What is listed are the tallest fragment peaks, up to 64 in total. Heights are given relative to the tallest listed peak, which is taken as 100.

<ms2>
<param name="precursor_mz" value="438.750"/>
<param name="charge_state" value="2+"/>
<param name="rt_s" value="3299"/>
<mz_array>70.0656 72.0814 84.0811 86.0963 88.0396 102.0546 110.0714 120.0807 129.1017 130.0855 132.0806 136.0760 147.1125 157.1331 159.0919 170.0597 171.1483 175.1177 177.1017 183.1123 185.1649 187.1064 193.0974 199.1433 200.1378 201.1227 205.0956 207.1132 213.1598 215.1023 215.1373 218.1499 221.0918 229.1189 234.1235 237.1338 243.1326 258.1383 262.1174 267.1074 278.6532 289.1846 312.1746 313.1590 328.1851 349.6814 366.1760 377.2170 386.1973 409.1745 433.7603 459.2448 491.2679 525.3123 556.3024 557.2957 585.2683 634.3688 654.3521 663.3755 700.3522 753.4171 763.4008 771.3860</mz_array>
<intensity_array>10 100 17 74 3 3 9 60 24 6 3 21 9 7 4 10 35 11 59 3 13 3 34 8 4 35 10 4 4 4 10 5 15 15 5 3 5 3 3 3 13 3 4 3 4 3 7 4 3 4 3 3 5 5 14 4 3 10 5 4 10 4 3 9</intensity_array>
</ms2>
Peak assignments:
- y1, 175.1177
- y5, 634.3688
- y6, 763.4008
- b2, 243.1326
- b5-18, 556.3024
- a2, 215.1373
- immonium L/I, 86.0963
- immonium E, 102.0546
- immonium F, 120.0807
Suggested sequence: LEAFLQR
Confidence: uncertain, 45%

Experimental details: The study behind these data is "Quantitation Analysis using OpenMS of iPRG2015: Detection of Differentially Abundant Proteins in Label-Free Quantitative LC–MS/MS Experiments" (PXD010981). Sample organism: Saccharomyces cerevisiae. Sample conditions: strain: S288c (ATCC 204508); material: tryptic digest of whole cells with spiked-in protein digests; spike-in mixture: sample 1. The sample was digested using trypsin. The mass spectrometer used was Q Exactive, with HCD as the fragmentation method.